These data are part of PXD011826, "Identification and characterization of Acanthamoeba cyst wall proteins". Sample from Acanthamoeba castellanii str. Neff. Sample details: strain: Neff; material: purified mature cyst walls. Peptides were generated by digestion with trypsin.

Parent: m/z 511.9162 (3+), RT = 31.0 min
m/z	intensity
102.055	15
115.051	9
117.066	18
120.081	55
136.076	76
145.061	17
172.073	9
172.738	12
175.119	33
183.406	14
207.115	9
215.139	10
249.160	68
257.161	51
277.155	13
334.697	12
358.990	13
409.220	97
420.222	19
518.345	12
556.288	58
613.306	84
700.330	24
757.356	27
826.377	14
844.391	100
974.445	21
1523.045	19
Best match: GGGLYLESGSGFSFR
Match confidence: near certain
Next best: none close
Cleavages seen: 9 of 14; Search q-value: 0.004; Protein: NHL repeatcontaining protein (ACA1_366130, L8GLW2); Species: Acanthamoeba castellanii; Stretches of unproven order: L4-E7, S13-F14
Marked peaks:
102.055	15	imm(E)
115.051	9	b2
117.066	18	SG-CO internal
120.081	55	imm(F)
136.076	76	imm(Y)
145.061	17	SG internal
172.073	9	b3
172.738	12	unknown
175.119	33	y1
183.406	14	unknown
207.115	9	unknown
215.139	10	unknown
249.160	68	LY-CO internal
257.161	51	unknown
277.155	13	LY internal
334.697	12	unknown
358.990	13	unknown
409.220	97	y3
420.222	19	unknown
518.345	12	unknown
556.288	58	y4
613.306	84	y5
700.330	24	y6
757.356	27	y7
826.377	14	y8-H2O
844.391	100	y8
974.445	21	unknown
1523.045	19	unknown